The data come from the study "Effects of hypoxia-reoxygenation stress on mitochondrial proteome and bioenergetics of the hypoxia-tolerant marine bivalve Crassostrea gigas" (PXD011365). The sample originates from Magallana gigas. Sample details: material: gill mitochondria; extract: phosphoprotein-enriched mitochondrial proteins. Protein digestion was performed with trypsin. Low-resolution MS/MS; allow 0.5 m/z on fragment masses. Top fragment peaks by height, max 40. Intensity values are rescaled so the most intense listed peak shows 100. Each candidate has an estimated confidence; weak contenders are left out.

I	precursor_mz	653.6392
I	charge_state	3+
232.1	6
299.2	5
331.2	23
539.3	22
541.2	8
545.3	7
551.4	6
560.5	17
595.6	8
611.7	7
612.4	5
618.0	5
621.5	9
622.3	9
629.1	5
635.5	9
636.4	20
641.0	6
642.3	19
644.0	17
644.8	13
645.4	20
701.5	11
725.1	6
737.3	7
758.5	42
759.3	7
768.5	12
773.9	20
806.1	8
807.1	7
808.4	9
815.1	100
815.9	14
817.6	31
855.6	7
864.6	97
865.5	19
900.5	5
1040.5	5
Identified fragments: 737.3 [y6], 551.4 [y9(2+)], 701.5 [y12(2+)], 758.5 [y13(2+)], 815.1 [y14(2+)], 864.6 [y15(2+)], 232.1 [b2], 331.2 [b3], 611.7 [b11(2+)], 855.6 [y15-H2O(2+)], 541.2 [b5-NH3]
Peptide call: C[Carbamidomethyl]AVLNAQTHNLDSVEC[Carbamidomethyl]K, secure
Calculated monoisotopic mass: 1957.8986 Da
Precursor mass error: -1.4 ppm
Cleavages seen: 6 of 16
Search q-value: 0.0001
Neutral mass: 1957.896 Da
Residues whose order the peaks leave open: C1-A2, A6-T8, H9-L11, D12-K17